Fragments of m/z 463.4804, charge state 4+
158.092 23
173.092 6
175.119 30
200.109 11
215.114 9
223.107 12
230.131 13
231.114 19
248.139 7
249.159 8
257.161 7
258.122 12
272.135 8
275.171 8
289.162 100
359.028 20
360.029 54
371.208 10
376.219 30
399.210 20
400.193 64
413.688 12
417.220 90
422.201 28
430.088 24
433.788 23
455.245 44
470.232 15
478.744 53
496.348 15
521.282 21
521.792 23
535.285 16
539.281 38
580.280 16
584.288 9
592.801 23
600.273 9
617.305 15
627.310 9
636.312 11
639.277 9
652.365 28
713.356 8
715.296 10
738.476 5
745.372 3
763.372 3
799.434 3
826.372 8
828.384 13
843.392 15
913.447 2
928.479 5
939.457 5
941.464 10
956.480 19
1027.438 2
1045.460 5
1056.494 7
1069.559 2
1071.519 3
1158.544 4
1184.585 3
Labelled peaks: y1 +R 175.119; y3 +GG 289.162; y4 +Q 417.220; y5 +Y 580.280; b7 843.392; b7(2+) 422.201; b8 +L 956.480; b8(2+) 478.744; b9 +I 1069.559; b9(2+) 535.285; b10 +D 1184.585; b10(2+) 592.801; b11(2+) +S 636.312; y1-NH3 158.092; y2-NH3 215.114; y3-NH3 272.135; y4-H2O 399.210; y4-NH3 400.193; b7-NH3 826.372; b7-NH3(2+) 413.688; b8-NH3 939.457; b8-NH3(2+) 470.232; b10-NH3(2+) 584.288; b11-H2O(2+) 627.310; a8 928.479
Peptide: KDGREQELIDSYQGGR, very high, 99%
Mods: none
Elemental formula: C76H123N25O29
Mass error: +0.3 ppm
Share of listed intensity explained: 52%
Backbone bonds with an ion: 8 of 15

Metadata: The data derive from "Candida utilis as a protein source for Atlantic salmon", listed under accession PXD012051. Species sampled: Salmo salar. Sample details: material: blood plasma. The proteins underwent trypsin digestion. The instrument used was Q Exactive.